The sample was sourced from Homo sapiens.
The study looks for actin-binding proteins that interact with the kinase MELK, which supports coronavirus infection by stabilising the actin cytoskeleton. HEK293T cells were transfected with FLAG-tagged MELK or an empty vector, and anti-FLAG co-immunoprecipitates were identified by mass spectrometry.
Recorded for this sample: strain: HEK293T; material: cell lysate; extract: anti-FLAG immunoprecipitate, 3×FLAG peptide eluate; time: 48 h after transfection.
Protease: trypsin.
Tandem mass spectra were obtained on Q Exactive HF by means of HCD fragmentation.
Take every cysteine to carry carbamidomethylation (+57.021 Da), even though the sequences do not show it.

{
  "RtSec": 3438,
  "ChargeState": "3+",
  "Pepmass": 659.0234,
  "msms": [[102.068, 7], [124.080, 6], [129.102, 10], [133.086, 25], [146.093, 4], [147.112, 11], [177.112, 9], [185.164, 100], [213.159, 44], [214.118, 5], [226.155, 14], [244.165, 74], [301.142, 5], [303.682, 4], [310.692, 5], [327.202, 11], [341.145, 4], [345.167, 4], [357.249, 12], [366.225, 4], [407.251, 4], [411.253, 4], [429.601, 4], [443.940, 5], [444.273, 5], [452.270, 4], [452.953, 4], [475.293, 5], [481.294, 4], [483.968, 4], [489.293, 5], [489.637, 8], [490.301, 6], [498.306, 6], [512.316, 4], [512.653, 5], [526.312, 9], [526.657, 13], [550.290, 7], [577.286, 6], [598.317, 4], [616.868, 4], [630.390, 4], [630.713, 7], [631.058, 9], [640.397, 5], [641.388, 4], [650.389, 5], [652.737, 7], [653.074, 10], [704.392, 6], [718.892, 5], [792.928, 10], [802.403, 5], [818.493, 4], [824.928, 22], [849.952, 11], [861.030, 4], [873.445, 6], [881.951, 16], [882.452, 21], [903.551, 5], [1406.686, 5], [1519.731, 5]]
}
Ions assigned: y1 +K = 147.112 | y2 +P = 244.165 | y3 +L = 357.249 | y6 +M(+15.99)SI = 704.392 | y10^2 = 598.317 | y12^2 +QL = 718.892 | y14^2 +PD = 824.928 | y14^3 = 550.290 | y15^2 +N = 881.951 | b2 +LV = 213.159 | b3 +N = 327.202 | y1-H2O = 129.102 | y2-H2O = 226.155 | y6-CH4SO = 640.397 | y14-CH4SO^2 = 792.928 | y15-CH4SO^2 = 849.952 | y15-NH3^2 = 873.445 | a2 = 185.164 | int. VN = 214.118 | int. PDQ = 341.145 | y15^2 isotope = 882.452
Likeliest peptide: LVNPDQLLNEIM(+15.99)SILPK + a sodium ion in place of a proton (+21.982 Da) (site open)
Assignment confidence: fairly high
Taxon: Homo sapiens; Measured neutral mass: 1974.048 Da